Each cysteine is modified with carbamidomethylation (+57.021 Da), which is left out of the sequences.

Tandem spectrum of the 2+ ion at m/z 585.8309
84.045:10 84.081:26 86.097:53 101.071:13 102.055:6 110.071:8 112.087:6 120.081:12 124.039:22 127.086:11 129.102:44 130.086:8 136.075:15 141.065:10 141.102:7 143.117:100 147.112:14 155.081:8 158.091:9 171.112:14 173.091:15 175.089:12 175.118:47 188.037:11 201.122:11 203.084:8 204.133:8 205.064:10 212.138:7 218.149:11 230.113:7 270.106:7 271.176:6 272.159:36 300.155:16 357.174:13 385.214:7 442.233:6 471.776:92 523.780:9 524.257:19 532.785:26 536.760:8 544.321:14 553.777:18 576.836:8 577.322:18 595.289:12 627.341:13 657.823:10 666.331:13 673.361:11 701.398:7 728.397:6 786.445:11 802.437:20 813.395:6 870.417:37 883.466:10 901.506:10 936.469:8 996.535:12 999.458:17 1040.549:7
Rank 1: IDRIEQQLR
Probability correct: 99%
Next best: nothing close
Mods: none | Elemental formula: C49H87N17O16 | Calculated mass: 1169.6517 Da | Intensity explained: 34% | Backbone bonds with an ion: 6 of 8 | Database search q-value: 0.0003 | Observed mass: 1169.647 Da
Marked peaks: {"175.118": "y1", "544.321": "y4", "673.361": "y5", "786.445": "y6", "471.776": "y7++", "385.214": "b3", "627.341": "b5", "883.466": "b7", "442.233": "b7++", "996.535": "b8", "158.091": "y1-NH3", "271.176": "y2-NH3", "1040.549": "y8-NH3", "201.122": "a2", "577.322": "p-NH3++", "84.045": "E-H2O immonium", "86.097": "L/I immonium", "101.071": "Q immonium", "102.055": "E immonium", "112.087": "R-NH3 immonium"}

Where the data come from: The study examines how naturally resistant marine Synechococcus cyanobacteria resist infection by specialist and generalist cyanophages, and whether resistance acts outside the cell (blocking entry) or inside it (arrest during infection). Proteomics was run on cyanobacterial cultures infected with cyanophages, plus an uninfected culture. Conditions of this sample: organism: Synechococcus; treatment: cyanophage infection. Enzymatic digestion was performed using trypsin. For these measurements the instrument was Q Exactive and fragmentation was done by HCD.